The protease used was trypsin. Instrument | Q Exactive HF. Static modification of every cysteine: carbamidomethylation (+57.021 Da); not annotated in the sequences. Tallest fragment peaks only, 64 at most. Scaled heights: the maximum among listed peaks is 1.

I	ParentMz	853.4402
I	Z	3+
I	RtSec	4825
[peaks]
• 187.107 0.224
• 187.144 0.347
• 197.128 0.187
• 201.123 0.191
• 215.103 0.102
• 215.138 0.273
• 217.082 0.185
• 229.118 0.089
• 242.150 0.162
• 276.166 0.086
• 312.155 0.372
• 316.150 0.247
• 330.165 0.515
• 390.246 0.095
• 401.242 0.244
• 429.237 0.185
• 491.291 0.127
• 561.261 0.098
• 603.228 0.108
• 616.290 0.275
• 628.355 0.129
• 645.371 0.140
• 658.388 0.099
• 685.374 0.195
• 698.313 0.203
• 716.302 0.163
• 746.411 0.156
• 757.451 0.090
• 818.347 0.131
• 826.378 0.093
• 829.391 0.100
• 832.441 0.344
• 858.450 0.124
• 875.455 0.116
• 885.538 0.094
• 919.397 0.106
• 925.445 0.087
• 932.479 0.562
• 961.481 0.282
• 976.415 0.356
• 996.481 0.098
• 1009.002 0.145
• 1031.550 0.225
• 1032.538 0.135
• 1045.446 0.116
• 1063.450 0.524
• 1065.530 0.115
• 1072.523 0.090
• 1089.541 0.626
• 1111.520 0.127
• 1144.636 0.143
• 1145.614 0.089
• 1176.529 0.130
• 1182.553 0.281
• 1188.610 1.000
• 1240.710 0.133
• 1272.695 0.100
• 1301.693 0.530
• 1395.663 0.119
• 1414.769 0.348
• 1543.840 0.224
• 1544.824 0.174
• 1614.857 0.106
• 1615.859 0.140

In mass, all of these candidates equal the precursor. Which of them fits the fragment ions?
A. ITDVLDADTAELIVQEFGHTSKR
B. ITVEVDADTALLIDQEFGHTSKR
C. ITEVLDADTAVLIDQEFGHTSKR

Option A. Matches (b and y ions) = 16 for A, 12 for B and 8 for C.

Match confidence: 99%
Ions assigned:
mz,ion
390.246,y(3)
491.291,y(4)
628.355,y(5)
685.374,y(6)
832.441,y(7)
961.481,y(8)
1089.541,y(9)
1188.610,y(10)
1301.693,y(11)
1414.769,y(12)
1614.857,y(14)
858.450,y(15)++
1009.002,y(18)++
215.138,b(2)
330.165,b(3)
429.237,b(4)
1072.523,y(9)-NH3
197.128,b(2)-H2O
312.155,b(3)-H2O
187.144,a(2)
401.242,a(4)
187.107,DV-CO internal
201.123,LD-CO internal
215.103,DV internal
217.082,TD internal
229.118,LD internal
316.150,TDV internal
1615.859,y(14) M+1